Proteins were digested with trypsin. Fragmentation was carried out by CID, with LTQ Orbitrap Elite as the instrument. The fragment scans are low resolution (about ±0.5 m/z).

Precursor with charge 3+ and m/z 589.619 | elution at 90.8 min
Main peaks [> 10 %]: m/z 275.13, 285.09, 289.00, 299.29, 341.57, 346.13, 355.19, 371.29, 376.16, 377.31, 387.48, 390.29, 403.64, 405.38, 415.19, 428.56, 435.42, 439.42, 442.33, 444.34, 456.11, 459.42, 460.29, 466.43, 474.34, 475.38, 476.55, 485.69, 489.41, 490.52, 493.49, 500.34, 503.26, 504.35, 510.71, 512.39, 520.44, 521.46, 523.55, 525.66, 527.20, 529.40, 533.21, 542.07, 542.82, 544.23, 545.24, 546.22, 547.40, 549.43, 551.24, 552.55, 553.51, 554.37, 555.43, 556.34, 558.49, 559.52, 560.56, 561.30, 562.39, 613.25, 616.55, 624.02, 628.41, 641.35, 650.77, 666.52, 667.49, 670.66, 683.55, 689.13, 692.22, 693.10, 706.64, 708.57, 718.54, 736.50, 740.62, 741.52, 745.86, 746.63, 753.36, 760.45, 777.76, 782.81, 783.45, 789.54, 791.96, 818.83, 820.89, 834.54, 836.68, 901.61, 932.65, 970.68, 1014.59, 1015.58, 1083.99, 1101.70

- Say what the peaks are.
    390.29 y3
  503.26 y4
  504.35 y4 isotope
  551.24 b10 2+
  624.02 b11-H2O 2+
  666.52 y5
  753.36 y6
  791.96 y13 2+
  901.61 b8
  1014.59 b9
  1015.58 b9 isotope

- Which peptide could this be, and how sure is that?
  ALELDDEDISYLTNR (very strong)

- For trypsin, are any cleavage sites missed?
  No site was missed.

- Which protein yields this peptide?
  Hsp70-Hsp90 organizing protein (HOP, F8RP11, Triticum aestivum), residues 279 to 293; the same sequence is also encoded elsewhere (other genes: 4).

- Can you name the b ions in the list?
  b8, b9 and b10.

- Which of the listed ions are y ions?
  y3, y4, y5, y6 and y13.